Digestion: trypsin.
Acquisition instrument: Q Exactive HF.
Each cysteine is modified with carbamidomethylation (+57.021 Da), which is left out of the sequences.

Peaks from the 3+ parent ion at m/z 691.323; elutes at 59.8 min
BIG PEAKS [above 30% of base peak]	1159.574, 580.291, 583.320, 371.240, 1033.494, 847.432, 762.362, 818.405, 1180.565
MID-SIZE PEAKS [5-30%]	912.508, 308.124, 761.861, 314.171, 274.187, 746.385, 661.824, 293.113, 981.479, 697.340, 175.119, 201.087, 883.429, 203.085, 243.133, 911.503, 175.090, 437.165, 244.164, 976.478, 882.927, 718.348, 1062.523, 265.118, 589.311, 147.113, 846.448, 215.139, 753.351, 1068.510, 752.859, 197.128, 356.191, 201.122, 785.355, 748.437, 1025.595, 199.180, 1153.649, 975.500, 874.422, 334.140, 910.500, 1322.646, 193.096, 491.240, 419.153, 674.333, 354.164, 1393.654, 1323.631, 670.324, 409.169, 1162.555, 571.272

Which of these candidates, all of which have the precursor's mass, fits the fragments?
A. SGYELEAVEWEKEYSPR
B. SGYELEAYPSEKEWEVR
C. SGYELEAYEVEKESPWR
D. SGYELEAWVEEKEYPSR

SGYELEAYPSEKEWEVR, choice B.

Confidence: very high
Marked peaks:
- 175.119: y1
- 201.087: int(EA)
- 215.139: int(EL-CO)
- 243.133: int(EL)
- 265.118: int(YE-CO)
- 274.187: y2
- 293.113: int(YE)
- 308.124: b3
- 314.171: int(LEA)
- 409.169: a4
- 419.153: b4-H2O
- 437.165: b4
- 571.272: int(PSEKE)
- 580.291: y9++
- 589.311: y4
- 661.824: y10++
- 697.340: y11++
- 718.348: y5
- 752.859: y12-H2O++
- 753.351: y12-NH3++
- 761.861: y12++
- 762.362: y12++ isotope
- 818.405: y13++
- 846.448: y6
- 874.422: y14-NH3++
- 882.927: y14++
- 883.429: y14++ isotope
- 975.500: y7
- 1062.523: y8
- 1159.574: y9
- 1322.646: y10
Apparently also in the isolation window: AMFGETYPDPVR, charge 2, m/z 691.82; its peaks: b2 203.085, y3 371.240, y5 583.320, y6 746.385, y7 847.432, y8 976.478, y9 1033.494, y10 1180.565